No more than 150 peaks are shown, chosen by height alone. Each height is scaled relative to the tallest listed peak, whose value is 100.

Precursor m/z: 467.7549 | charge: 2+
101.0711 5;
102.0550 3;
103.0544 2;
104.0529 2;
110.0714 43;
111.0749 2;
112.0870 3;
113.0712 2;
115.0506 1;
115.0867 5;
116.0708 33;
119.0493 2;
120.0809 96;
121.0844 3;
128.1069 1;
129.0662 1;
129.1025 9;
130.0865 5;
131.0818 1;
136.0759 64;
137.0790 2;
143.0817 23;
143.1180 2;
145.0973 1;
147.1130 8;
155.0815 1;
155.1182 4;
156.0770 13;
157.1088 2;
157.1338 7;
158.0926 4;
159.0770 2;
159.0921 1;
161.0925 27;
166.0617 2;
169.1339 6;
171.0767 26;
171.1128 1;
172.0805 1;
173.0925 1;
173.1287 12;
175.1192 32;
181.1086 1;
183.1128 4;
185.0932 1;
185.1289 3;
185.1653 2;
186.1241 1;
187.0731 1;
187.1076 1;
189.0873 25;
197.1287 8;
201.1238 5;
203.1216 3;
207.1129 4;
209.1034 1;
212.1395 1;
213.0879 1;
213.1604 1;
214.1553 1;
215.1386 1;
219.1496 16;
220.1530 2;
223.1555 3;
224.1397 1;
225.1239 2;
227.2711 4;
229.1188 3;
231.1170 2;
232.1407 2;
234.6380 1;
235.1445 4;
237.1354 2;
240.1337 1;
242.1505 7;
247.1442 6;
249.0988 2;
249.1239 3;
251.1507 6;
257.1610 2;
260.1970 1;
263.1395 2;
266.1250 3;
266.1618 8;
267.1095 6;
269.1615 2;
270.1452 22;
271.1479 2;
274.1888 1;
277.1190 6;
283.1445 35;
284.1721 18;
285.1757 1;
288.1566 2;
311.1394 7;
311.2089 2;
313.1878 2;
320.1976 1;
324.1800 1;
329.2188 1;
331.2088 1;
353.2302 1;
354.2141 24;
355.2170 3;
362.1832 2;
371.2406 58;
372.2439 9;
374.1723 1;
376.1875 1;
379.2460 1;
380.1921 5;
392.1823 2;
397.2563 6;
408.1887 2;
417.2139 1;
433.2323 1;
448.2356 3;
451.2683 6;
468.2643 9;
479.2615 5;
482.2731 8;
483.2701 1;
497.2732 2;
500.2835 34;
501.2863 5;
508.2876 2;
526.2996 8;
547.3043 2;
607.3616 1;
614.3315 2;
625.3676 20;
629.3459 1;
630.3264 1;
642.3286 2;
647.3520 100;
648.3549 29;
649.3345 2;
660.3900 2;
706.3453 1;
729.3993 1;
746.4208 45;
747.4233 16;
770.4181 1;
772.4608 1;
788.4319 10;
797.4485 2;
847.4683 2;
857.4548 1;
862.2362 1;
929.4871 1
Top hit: STVFEPVR
Est. probability: 0.99
PTMs: none; Formula: C42H67N11O13; Calculated monoisotopic mass: 933.4920 Da; Intensity explained: 57%; Backbone bonds with an ion: 7 of 7; Stretches of unproven order: none
Peak assignments: 102.0550 E immonium; 112.0870 R-NH3 immonium; 120.0809 F immonium; 121.0844 F immonium 13C; 157.1088 y1-H2O; 158.0926 y1-NH3; 161.0925 a2; 169.1339 int. PV-CO; 171.0767 b2-H2O; 172.0805 b2-H2O 13C; 173.1287 int. TV-CO; 175.1192 y1; 183.1128 int. TV-H2O; 189.0873 b2; 197.1287 int. PV; 201.1238 int. TV; 219.1496 int. VF-CO; 220.1530 int. VF-CO 13C; 247.1442 int. VF; 249.1239 int. FE-CO; 257.1610 y2-NH3; 270.1452 b3-H2O; 271.1479 b3-H2O 13C; 274.1888 y2; 277.1190 int. FE; 288.1566 b3; 324.1800 y5++; 353.2302 y3-H2O; 354.2141 y3-NH3; 355.2170 y3-NH3 13C; 371.2406 y3; 372.2439 y3 13C; 374.1723 int. FEP; 376.1875 int. VFE; 417.2139 b4-H2O; 482.2731 y4-H2O; 500.2835 y4; 501.2863 y4 13C; 629.3459 y5-H2O; 630.3264 y5-NH3; 647.3520 y5; 648.3549 y5 13C; 729.3993 y6-NH3; 746.4208 y6; 747.4233 y6 13C; 847.4683 y7

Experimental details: Proteolysis: trypsin. The experiment used HCD for fragmentation.